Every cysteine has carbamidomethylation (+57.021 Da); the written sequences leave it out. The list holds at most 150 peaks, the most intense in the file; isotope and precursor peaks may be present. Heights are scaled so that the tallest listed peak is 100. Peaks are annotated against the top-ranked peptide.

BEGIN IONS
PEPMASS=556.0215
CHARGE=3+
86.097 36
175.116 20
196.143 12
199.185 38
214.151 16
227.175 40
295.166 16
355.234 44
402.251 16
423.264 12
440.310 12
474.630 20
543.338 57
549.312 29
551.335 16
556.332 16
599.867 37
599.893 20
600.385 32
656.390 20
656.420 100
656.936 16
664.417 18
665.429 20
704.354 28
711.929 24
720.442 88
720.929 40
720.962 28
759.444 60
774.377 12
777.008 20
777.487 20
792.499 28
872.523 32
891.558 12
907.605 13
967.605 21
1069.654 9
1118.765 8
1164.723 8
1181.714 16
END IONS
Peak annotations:
175.116  y1
402.251  y4
549.312  y5
759.444  y7
872.523  y8
543.338  y10++
599.867  y11++
656.420  y12++
720.442  y13++
227.175  b2
355.234  b3
907.605  b8
1181.714  y11-NH3
711.929  y13-NH3++
777.487  b7-NH3
86.097  imm L/I
Match: LLQLLGRLPLFGLGR, 99%
Modified residues: none | Calculated monoisotopic mass: 1665.0454 Da | Explained intensity: 56% | Bonds covered: 9 of 14 | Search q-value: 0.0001 | Precursor neutral mass: 1665.043 Da

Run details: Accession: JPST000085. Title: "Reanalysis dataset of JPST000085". The biological source of the sample is Homo sapiens. Sample details: strain: 585A1 induced pluripotent stem cell line; material: cells. Protein digestion was performed with trypsin. Measurements were performed with TripleTOF 5600 as the instrument.